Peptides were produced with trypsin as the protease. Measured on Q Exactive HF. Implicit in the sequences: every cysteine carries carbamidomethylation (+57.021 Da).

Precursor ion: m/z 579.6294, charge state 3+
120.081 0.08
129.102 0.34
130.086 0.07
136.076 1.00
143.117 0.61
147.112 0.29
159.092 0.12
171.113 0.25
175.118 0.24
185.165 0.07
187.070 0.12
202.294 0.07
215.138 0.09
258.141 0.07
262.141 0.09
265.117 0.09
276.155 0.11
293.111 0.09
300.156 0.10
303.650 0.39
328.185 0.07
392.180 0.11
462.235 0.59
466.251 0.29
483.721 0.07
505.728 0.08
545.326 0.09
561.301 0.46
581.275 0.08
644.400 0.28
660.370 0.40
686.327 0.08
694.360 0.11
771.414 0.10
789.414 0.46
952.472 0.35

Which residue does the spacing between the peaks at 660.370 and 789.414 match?
Gap 129.044: glutamate (E), residue mass 129.043.

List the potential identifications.
GLGELTDVYEVVWEK [almost certain]

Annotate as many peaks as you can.
- immonium Y, 136.076
- a2, 143.117
- y3, 462.235
- y4, 561.301
- y6, 789.414
- y5, 660.370
- y7, 952.472
- y1-H2O, 129.102
- y1, 147.112
- b2, 171.113
- internal GE, 187.070
- immonium W, 159.092
- y2, 276.155
- internal VYE, 392.180
- internal LGE, 300.156
- internal LT, 215.138
- internal YE, 293.111
- internal YE-CO, 265.117
- b7, 686.327
- y1-NH3, 130.086
- y2-H2O, 258.141
- internal EVV, 328.185

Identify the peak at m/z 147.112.
The signal at m/z 147.112 is annotated y1: the last residue (K), charge 1+.